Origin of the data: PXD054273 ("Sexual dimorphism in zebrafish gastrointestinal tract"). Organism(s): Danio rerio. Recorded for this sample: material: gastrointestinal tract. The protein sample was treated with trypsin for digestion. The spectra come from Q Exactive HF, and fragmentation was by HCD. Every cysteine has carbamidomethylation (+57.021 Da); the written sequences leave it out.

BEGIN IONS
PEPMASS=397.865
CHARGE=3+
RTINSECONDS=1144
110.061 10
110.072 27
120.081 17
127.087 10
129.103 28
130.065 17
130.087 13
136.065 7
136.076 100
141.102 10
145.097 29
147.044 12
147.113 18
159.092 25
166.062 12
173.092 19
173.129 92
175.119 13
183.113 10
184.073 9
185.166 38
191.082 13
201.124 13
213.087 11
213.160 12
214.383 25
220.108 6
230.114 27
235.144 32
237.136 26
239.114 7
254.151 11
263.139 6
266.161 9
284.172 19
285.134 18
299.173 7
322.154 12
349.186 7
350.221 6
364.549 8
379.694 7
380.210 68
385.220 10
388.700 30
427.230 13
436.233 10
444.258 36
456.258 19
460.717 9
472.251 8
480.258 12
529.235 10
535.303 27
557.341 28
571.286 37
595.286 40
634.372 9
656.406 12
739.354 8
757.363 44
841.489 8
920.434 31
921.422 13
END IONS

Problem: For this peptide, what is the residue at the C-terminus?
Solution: That is lysine (K).

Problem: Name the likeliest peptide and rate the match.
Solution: ATVYWDATHK [almost certain, 99%]

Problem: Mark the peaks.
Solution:
ion	m/z
immonium Y	136.076
y6	757.363
y5	571.286
y7	920.434
a2	145.097
y1-H2O	129.103
immonium H	110.072
immonium W	159.092
y4	456.258
y2	284.172
b2	173.092
y1	147.113
y1-NH3	130.087
b3-H2O	254.151
y3	385.220
y2-H2O	266.161
y7++	460.717
y6-H2O	739.354

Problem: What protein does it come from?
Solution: Phospholipase B-like (plbd1a, B3DJ80), residues 25 to 34.